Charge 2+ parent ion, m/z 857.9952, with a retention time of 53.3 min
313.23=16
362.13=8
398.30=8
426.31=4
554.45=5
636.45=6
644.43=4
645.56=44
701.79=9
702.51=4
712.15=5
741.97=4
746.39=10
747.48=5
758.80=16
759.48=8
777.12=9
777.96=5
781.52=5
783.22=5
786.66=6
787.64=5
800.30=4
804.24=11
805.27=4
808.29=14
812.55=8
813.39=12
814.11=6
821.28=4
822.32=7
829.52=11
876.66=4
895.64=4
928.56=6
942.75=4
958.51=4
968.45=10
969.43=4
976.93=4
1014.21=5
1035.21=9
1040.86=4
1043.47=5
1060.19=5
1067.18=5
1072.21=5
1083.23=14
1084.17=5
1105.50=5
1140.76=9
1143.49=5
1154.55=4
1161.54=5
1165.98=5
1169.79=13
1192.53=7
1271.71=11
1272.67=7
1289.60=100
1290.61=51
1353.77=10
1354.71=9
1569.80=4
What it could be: {"VVNIPSFIVRLDSQK": "99%"}
Mods: none; Explained intensity: 54%; Bonds covered: 9 of 14; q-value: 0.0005; Taxon: Homo sapiens; Order taken from the database: I8-V9, R10-D12, S13-K15
Peak assignments: 313.23 b3, 362.13 y3, 398.30 a4, 426.31 b4, 645.56 y11++, 701.79 y12++, 746.39 y6, 747.48 y6 isotope, 758.80 y13++, 808.29 y14++, 958.51 y8, 1105.50 y9, 1192.53 y10, 1271.71 y11-H2O, 1289.60 y11, 1290.61 y11 isotope, 1353.77 b12, 1354.71 b12 isotope

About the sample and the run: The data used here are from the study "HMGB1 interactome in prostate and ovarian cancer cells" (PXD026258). The biological source of the sample is Homo sapiens. Conditions of this sample: material: cancer cells. The enzyme used for digestion was trypsin. The measurements used LTQ Orbitrap Velos as the mass spectrometer and CID for fragmentation. Expect fragment mass errors of up to 0.5 m/z.